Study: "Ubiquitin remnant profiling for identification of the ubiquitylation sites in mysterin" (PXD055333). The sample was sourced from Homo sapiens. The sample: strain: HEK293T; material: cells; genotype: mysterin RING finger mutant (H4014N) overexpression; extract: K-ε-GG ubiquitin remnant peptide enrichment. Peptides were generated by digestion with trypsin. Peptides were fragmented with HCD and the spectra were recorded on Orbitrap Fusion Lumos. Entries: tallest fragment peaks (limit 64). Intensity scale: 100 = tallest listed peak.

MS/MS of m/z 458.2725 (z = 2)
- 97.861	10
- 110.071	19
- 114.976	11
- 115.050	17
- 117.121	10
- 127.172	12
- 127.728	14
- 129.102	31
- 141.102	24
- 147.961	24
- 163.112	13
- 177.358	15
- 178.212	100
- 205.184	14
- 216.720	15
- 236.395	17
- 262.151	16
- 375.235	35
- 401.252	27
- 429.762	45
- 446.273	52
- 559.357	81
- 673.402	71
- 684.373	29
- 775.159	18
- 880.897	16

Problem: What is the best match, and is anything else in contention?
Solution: K[GG]NLALSR
Probability correct: 0.99

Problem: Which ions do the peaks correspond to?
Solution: 262.151 is y2, 375.235 is y3, 446.273 is y4, 559.357 is y5, 673.402 is y6

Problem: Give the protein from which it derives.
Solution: WD repeat- and FYVE domain-containing protein 4 (WDFY4, Q6ZS81), residues 3131 to 3137 (not unique: other genes encoding it, 1).

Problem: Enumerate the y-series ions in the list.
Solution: y2, y3, y4, y5 and y6.